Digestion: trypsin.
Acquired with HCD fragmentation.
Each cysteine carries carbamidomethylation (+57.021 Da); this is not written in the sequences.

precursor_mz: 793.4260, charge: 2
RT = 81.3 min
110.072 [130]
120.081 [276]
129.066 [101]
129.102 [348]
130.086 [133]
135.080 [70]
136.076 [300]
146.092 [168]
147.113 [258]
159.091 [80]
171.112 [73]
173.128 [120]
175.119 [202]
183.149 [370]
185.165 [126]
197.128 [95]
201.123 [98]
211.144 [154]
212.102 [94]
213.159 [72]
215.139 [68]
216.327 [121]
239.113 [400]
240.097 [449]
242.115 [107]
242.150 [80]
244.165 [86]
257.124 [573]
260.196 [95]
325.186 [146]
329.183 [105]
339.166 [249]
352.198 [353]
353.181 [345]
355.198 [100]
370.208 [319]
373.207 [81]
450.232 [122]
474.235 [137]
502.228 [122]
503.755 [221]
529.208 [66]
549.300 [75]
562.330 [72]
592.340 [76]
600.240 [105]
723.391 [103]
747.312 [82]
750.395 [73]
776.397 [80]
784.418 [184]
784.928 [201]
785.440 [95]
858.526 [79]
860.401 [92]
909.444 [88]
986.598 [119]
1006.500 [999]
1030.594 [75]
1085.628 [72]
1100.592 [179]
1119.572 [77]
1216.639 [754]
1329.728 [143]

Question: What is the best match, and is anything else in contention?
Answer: QQLPLPGEMNAFLK (secure)

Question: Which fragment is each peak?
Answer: 147.113 y1, 260.196 y2, 592.340 y5, 723.391 y6, 909.444 y8, 1006.500 y9, 503.755 y9^2+, 1216.639 y11, 1329.728 y12, 257.124 b2, 370.208 b3, 129.102 y1-H2O, 130.086 y1-NH3, 239.113 b2-H2O, 240.097 b2-NH3, 352.198 b3-H2O, 353.181 b3-NH3, 450.232 b4-NH3, 562.330 b5-H2O, 784.418 parent-H2O^2+, 183.149 int. LP-CO, 211.144 int. LP, 242.150 int. QL, 529.208 int. PGEMN, 600.240 int. PGEMNA, 120.081 F immonium